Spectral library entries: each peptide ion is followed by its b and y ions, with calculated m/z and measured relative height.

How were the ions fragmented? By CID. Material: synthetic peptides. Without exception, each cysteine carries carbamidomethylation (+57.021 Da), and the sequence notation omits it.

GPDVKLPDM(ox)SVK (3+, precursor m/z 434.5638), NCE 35
1) 155.0815 <5%> b2
2) 270.1085 <5%> b3
3) 305.6816 <2%> b6++
4) 346.6678 <14%> y6++
5) 354.2080 <1%> b7++
6) 369.1768 <3%> b4
7) 403.2098 <3%> y7++
8) 411.7214 <3%> b8++
9) 467.2573 <15%> y8++
10) 480.2487 <4%> y4
11) 497.2718 <2%> b5
12) 516.7916 <23%> y9++
13) 574.3050 <100%> y10++
14) 595.2756 <2%> y5
15) 610.3559 <5%> b6
16) 692.3284 <10%> y6
17) 805.4124 <3%> y7

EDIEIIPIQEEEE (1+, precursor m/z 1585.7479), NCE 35
1) 600.2875 <2%> b5
2) 663.2468 <3%> y5
3) 713.3716 <3%> b6
4) 810.4244 <2%> b7
5) 873.3836 <100%> y7
6) 923.5084 <4%> b8
7) 986.4677 <16%> y8
8) 1051.5670 <2%> b9
9) 1099.5518 <3%> y9
10) 1180.6096 <4%> b10
11) 1228.5944 <2%> y10
12) 1309.6522 <4%> b11
13) 1341.6783 <3%> y11
14) 1438.6948 <12%> b12
15) 1456.7053 <3%> y12

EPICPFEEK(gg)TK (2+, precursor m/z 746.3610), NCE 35
1) 248.1605 <3%> y2
2) 340.1867 <3%> b3
3) 448.2296 <1%> y6++
4) 490.2984 <11%> y3
5) 496.7560 <9%> y7++
6) 500.2173 <5%> b4
7) 576.7713 <58%> y8++
8) 597.2701 <1%> b5
9) 619.3409 <19%> y4
10) 622.7844 <4%> b9++
11) 633.3134 <13%> y9++
12) 673.3083 <2%> b10++
13) 681.8397 <15%> y10++
14) 873.3811 <2%> b7
15) 895.4520 <6%> y6
16) 992.5048 <100%> y7
17) 1152.5354 <12%> y8
18) 1244.5616 <1%> b9
19) 1265.6195 <2%> y9
20) 1345.6093 <3%> b10

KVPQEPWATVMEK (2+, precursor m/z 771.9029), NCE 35
1) 407.1959 <2%> y3
2) 481.2442 <1%> y8++
3) 506.2643 <2%> y4
4) 568.8086 <1%> b10++
5) 582.3246 <2%> b5
6) 607.3120 <2%> y5
7) 658.3212 <100%> y11++
8) 707.8554 <18%> y12++
9) 961.4811 <17%> y8
10) 1090.5238 <8%> y9
11) 1136.6099 <3%> b10
12) 1267.6504 <2%> b11
13) 1315.6351 <18%> y11
14) 1396.6930 <2%> b12
15) 1414.7035 <2%> y12